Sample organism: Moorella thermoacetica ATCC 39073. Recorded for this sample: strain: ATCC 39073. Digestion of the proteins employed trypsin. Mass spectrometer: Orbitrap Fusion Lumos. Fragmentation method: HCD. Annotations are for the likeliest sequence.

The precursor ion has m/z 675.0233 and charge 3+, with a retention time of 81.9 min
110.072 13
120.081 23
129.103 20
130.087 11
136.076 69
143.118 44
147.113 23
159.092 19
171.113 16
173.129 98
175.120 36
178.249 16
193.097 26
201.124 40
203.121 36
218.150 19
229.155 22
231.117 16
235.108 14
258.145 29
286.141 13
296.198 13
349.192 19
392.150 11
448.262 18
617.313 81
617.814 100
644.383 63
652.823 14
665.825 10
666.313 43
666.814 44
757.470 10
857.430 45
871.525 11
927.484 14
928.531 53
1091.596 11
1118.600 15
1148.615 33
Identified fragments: y1 +K (147.113) | y2 +A (218.150) | b2 +AV (171.113) | b3 +D (286.141) | y1-H2O (129.103) | y1-NH3 (130.087) | y2-NH3 (201.124) | a2 (143.118) | a3 (258.145) | imm(H) (110.072) | imm(F) (120.081)
Candidate sequences:
1. AVDFEVEGPHVNLGVELAK (60%)
2. anything else (40%)
Observed mass: 2022.048 Da